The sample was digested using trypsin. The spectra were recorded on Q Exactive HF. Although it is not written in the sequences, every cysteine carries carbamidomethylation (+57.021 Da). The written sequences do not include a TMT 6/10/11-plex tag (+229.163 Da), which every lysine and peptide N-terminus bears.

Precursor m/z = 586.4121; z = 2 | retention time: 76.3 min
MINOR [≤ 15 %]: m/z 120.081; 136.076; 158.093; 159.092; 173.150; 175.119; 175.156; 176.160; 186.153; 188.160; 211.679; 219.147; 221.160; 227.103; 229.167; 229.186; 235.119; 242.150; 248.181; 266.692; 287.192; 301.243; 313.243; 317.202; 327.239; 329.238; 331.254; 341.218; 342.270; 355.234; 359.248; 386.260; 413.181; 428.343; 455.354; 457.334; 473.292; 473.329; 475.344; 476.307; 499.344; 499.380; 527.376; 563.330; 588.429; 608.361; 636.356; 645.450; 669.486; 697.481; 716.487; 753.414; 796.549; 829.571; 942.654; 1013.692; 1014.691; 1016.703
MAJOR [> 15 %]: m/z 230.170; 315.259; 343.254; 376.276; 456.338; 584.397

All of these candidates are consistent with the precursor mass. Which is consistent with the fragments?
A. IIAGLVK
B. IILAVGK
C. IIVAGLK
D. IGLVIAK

The answer is A.

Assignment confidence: very high
Peak identities:
y(1) 376.28
y(2) 475.34
y(3) 588.43
y(4) 645.45
y(5) 716.49
y(6) 829.57
b(1) 343.25
b(2) 456.34
b(3) 527.38
b(4) 584.40
b(5) 697.48
b(6) 796.55
y(1)-NH3 359.25
y(2)-H2O 457.33
a(1) 315.26
a(2) 428.34
a(3) 499.38
a(5) 669.49
internal IAG 242.15
internal AGLV 341.22
internal IAGL 355.23
whole tag 230.17